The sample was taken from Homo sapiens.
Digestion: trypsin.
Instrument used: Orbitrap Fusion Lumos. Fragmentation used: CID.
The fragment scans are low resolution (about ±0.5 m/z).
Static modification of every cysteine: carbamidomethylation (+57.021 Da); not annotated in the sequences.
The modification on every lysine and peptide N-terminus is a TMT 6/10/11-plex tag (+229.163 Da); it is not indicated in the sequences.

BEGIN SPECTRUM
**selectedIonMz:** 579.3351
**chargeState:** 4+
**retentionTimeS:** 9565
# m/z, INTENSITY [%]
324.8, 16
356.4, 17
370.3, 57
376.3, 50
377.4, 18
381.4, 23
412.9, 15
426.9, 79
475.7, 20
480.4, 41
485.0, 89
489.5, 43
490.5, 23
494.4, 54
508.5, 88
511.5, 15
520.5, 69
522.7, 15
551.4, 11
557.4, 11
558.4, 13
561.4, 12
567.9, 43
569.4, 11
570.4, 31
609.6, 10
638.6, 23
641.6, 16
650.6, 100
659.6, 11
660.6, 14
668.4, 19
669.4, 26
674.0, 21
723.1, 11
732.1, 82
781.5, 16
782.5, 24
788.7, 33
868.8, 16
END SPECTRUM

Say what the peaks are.
y10²⁺ = 650.6, y7²⁺ = 485.0, b6²⁺ = 508.5, y11²⁺ = 732.1, b5²⁺ = 426.9, y8²⁺ = 520.5, b4²⁺ = 370.3, y1 = 376.3, y2 = 489.5, b2 = 480.4, y12²⁺ = 788.7, b8²⁺ = 638.6, b9²⁺ = 674.0, y1 M+1 = 377.4, y13²⁺ = 868.8, y3-H2O = 558.4, b3-H2O = 561.4, a3 = 551.4, b14³⁺ = 609.6

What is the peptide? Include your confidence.
IHVCLYFIAPTGHSLK
Estimated confidence: 99%

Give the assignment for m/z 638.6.
Ion: b8²⁺. m/z: 638.6. Corresponds to the first 8 residues (IHVCLYFI), charge 2+.

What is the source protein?
Septin-6 (SEPTIN6, Q14141), residues 148 to 163.